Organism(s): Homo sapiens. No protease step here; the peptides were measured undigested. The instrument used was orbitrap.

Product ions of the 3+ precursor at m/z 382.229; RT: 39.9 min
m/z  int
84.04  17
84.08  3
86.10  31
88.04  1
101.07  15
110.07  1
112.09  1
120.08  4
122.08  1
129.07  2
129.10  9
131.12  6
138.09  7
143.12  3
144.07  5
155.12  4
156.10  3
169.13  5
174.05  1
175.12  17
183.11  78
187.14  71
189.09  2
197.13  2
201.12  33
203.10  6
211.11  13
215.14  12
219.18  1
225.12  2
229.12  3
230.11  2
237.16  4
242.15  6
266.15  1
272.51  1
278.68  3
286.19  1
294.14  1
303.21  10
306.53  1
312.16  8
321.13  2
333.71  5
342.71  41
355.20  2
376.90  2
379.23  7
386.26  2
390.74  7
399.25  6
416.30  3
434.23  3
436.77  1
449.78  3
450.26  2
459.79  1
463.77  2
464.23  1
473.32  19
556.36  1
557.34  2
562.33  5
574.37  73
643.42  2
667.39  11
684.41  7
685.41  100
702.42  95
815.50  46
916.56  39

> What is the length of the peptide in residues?
10 residues in total.

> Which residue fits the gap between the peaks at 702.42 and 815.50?
The step is 113.08; leucine or isoleucine (L/I) has residue mass 113.08 and matches it.

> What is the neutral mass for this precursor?
Subtract 1.00728 from the m/z and multiply the result by 3: 1143.665 Da.

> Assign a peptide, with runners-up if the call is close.
1. EVTLQTGIKR: 99%

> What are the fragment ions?
immonium E-H2O 84.04
immonium K-NH3 84.08
immonium L/I 86.10
immonium Q 101.07
immonium R-NH3 112.09
y_1 175.12
int TL-CO 187.14
int TL-H2O 197.13
a_2 201.12
b_2-H2O 211.11
int TL 215.14
b_2 229.12
int QT 230.11
y_4²⁺ 237.16
int LQ 242.15
y_7³⁺ 272.51
y_5-H2O²⁺ 278.68
y_2-NH3 286.19
y_2 303.21
b_3-H2O 312.16
y_6-H2O²⁺ 342.71
y_7-H2O²⁺ 399.25
y_3 416.30
y_8-H2O²⁺ 449.78
y_8-NH3²⁺ 450.26
y_4 473.32
y_5-H2O 556.36
y_5-NH3 557.34
y_5 574.37
y_6-H2O 684.41
y_6 702.42
y_7 815.50
y_8 916.56